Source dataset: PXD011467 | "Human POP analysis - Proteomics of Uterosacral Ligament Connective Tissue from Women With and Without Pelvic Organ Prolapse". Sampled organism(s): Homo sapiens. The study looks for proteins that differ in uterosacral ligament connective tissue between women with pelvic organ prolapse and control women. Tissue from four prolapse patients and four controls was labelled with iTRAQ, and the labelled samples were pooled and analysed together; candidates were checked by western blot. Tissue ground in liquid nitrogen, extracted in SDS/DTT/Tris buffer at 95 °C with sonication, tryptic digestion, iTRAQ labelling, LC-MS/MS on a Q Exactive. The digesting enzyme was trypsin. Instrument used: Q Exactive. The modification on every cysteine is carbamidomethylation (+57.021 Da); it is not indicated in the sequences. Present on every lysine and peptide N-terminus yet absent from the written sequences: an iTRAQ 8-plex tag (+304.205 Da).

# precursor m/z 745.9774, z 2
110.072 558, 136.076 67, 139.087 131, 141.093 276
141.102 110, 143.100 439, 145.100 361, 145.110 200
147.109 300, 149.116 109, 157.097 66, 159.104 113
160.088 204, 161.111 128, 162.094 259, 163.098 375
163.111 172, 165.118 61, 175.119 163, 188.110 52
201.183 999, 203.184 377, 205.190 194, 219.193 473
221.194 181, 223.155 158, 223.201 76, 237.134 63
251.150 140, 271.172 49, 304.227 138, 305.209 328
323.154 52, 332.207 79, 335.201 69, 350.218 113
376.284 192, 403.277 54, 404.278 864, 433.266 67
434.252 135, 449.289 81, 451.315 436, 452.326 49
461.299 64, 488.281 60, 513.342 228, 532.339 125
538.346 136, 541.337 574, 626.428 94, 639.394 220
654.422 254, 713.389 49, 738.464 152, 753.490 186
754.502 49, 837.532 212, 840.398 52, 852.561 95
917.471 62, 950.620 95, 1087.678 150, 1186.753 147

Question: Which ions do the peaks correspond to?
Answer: 451.315 y1+ +K, 538.346 y2+ +S, 639.394 y3+ +T, 738.464 y4+ +V, 837.532 y5+ +V, 950.620 y6+ +I, 1087.678 y7+ +H, 404.278 b1+ +V, 541.337 b2+ +H, 654.422 b3+ +I, 753.490 b4+ +V, 852.561 b5+ +V, 376.284 a1+, 513.342 a2+, 626.428 a3+, 350.218 int HIV, 110.072 immonium H, 305.209 intact tag

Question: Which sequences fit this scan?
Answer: VHIVVTSK - confident, 99%

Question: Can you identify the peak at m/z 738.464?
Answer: m/z: 738.464 | Ion: y4+ | Description: the last 4 residues (VTSK), charge 1+

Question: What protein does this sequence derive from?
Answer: Collagen alpha-1(XII) chain (COL12A1, Q99715), residues 2651 to 2658.

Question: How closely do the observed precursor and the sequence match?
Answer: Theory gives m/z 745.9794; the error is then -2.6 ppm.

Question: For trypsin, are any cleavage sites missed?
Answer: None.